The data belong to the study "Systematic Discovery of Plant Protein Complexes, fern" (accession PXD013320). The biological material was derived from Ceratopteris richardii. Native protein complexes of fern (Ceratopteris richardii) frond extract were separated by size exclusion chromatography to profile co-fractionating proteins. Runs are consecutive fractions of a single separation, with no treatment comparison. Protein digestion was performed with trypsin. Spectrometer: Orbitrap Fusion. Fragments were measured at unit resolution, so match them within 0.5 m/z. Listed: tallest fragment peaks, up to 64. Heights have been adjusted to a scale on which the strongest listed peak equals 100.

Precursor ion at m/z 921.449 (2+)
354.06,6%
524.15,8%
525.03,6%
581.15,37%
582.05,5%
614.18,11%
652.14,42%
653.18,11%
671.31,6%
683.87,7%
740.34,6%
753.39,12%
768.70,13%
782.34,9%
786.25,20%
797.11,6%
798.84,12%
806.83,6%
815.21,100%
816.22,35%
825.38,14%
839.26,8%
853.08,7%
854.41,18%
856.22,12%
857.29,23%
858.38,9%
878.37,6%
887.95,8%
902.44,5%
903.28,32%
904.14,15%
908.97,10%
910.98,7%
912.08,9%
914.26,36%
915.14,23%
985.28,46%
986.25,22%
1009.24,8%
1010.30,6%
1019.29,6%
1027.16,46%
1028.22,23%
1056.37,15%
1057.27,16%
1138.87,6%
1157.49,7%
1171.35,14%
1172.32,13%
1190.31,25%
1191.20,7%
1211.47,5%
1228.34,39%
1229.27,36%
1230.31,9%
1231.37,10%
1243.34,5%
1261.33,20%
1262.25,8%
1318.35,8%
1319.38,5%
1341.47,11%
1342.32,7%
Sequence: IEEELGDAAVYAGTTFR (prob. 0.99)
Formula: C81H124N20O29 | Calculated monoisotopic mass: 1840.8843 Da | Backbone bonds with an ion: 10 of 16 | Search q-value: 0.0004 | From protein: phosphopyruvate hydratase (KP509_03G018000, A0A8T2V0M1) | Location: 423-439 | Observed mass: 1840.883 Da | Residues whose order the peaks leave open: I1-E4, T14-R17
What each peak is:
354.06,6% b3-H2O
524.15,8% y4
525.03,6% ?
581.15,37% y5
582.05,5% y5 isotope
614.18,11% b5
652.14,42% y6
653.18,11% ?
671.31,6% ?
683.87,7% ?
740.34,6% ?
753.39,12% ?
768.70,13% ?
782.34,9% ?
786.25,20% b7
797.11,6% y7-H2O
798.84,12% ?
806.83,6% ?
815.21,100% y7
816.22,35% y7 isotope
825.38,14% ?
839.26,8% b8-H2O
853.08,7% ?
854.41,18% ?
856.22,12% ?
857.29,23% b8
858.38,9% b8 isotope
878.37,6% ?
887.95,8% ?
902.44,5% ?
903.28,32% ?
904.14,15% ?
908.97,10% ?
910.98,7% ?
912.08,9% prec-H2O++
914.26,36% y8
915.14,23% y8 isotope
985.28,46% y9
986.25,22% y9 isotope
1009.24,8% b10-H2O
1010.30,6% ?
1019.29,6% ?
1027.16,46% b10
1028.22,23% b10 isotope
1056.37,15% y10
1057.27,16% ?
1138.87,6% ?
1157.49,7% ?
1171.35,14% y11
1172.32,13% ?
1190.31,25% b11
1191.20,7% b11 isotope
1211.47,5% y12-NH3
1228.34,39% y12
1229.27,36% y12 isotope
1230.31,9% ?
1231.37,10% ?
1243.34,5% b12-H2O
1261.33,20% b12
1262.25,8% b12 isotope
1318.35,8% b13
1319.38,5% b13 isotope
1341.47,11% y13
1342.32,7% y13 isotope